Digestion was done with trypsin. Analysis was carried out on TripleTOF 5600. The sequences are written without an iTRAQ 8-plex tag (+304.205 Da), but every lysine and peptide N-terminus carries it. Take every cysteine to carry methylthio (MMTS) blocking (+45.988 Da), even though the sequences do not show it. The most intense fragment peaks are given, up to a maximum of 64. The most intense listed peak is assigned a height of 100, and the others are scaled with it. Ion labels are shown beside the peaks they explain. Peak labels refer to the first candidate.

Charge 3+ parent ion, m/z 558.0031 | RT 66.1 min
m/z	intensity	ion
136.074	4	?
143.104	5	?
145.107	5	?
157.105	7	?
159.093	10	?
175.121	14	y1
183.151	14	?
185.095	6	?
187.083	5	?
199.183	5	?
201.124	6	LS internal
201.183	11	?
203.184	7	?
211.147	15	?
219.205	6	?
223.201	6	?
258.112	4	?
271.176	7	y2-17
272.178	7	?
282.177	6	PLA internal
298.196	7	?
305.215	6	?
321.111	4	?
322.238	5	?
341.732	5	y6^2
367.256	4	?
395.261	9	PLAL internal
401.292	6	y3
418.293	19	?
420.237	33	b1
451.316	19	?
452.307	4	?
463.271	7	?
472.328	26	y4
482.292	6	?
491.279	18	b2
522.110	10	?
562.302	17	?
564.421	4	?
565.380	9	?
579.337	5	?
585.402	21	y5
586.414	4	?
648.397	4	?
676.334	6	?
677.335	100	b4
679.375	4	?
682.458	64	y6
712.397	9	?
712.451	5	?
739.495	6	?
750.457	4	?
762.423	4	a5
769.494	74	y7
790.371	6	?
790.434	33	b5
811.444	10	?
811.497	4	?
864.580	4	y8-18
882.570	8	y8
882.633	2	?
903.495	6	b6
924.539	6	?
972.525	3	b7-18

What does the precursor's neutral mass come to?
A neutral mass of 1670.987 Da follows from (m/z − 1.00728) × 3.

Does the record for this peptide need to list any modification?
None.

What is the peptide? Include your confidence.
DAADLLSPLALLR
How sure: 99%

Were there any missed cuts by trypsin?
No missed sites.

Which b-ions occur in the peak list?
b1, b2, b4, b5 and b6.